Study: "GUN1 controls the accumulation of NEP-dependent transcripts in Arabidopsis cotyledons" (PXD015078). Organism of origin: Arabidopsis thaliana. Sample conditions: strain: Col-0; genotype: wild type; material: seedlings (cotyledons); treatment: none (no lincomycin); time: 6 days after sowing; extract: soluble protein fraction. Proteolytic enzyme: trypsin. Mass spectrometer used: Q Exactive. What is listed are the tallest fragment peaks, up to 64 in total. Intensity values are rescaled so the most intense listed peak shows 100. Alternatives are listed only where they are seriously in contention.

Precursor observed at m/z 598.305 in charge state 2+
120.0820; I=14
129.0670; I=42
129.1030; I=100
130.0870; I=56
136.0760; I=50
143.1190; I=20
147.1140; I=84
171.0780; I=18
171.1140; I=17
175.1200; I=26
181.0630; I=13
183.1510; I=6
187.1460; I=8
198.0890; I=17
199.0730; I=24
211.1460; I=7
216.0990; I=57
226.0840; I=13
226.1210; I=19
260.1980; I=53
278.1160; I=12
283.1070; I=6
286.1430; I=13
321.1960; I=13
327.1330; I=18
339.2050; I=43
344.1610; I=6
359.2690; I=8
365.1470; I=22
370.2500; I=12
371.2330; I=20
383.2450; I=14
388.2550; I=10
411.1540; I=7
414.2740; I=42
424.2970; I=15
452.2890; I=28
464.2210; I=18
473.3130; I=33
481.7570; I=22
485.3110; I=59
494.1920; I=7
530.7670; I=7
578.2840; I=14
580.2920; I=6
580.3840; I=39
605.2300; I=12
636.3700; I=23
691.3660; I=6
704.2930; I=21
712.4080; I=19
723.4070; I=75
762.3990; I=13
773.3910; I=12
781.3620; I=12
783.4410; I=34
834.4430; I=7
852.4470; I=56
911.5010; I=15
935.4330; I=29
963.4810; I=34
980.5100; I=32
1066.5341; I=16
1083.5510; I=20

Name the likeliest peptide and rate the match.
1. TNQESYNVIK (99%)

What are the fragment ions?
129.1030 [y1-H2O], 147.1140 [y1], 723.4070 [y6], 216.0990 [b2], 852.4470 [y7], 130.0870 [y1-NH3], 260.1980 [y2], 136.0760 [imm(Y)], 963.4810 [y8-NH3], 473.3130 [y4], 980.5100 [y8], 199.0730 [b2-NH3], 636.3700 [y5], 365.1470 [int SYN], 481.7570 [y8-H2O++], 327.1330 [b3-NH3], 198.0890 [b2-H2O], 278.1160 [int YN], 359.2690 [y3], 834.4430 [y7-H2O], 494.1920 [int ESYN], 344.1610 [b3]

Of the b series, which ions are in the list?
b2 and b3.